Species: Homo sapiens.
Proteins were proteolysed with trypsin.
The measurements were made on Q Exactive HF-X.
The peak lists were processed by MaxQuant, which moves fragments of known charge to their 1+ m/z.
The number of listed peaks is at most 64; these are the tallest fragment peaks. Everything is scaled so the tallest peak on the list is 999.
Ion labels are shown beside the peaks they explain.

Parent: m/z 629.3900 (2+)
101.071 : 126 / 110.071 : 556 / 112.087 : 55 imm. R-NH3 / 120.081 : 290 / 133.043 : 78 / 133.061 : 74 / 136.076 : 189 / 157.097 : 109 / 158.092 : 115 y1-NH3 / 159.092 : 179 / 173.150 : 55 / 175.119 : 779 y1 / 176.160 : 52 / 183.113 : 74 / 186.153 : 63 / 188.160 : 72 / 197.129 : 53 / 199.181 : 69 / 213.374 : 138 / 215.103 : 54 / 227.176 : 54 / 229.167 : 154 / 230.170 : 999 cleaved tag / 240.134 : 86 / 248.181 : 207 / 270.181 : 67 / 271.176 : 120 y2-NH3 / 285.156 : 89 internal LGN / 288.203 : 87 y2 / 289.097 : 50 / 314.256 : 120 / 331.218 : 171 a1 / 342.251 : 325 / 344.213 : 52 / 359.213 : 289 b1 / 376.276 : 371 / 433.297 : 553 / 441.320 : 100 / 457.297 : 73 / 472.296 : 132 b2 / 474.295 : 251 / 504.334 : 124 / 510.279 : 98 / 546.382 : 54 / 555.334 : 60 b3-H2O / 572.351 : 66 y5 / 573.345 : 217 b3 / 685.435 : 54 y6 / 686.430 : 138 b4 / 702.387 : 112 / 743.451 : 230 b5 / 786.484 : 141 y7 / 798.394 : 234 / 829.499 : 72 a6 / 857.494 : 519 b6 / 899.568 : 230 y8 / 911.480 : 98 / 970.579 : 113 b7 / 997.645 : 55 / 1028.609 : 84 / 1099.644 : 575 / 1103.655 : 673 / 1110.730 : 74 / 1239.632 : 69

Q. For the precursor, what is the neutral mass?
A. With 1.00728 as the proton mass, (m/z − 1.00728) × 2 = 1256.765 Da.

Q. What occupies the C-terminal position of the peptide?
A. It is arginine (R).

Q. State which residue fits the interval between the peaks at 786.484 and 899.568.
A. The observed gap, 113.084, agrees with the residue mass of leucine or isoleucine (L/I), 113.084.

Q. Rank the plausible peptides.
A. (tmt)-ELTLGNLLR
Conf.: almost certain
Other contenders: -